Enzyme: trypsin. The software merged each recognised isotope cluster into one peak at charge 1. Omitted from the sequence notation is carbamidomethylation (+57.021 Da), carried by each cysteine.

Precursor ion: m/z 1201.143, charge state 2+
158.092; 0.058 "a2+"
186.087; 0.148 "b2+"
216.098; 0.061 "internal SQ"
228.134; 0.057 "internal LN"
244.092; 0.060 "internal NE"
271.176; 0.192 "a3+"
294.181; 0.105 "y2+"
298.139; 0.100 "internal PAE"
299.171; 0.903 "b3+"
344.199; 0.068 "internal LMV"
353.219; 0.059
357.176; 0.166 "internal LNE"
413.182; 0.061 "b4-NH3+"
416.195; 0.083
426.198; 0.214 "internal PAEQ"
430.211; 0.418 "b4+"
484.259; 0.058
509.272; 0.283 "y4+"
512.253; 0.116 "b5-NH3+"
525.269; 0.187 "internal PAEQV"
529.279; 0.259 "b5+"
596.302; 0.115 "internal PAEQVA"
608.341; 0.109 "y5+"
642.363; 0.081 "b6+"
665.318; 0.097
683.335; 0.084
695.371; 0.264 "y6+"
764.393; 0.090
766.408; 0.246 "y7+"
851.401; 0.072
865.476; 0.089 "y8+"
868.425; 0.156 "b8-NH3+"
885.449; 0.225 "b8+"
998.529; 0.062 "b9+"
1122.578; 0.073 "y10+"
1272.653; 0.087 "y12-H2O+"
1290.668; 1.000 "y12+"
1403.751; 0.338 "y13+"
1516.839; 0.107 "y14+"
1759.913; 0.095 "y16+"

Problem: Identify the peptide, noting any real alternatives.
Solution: NALMVLNEILPAEQVASVSQFK 99%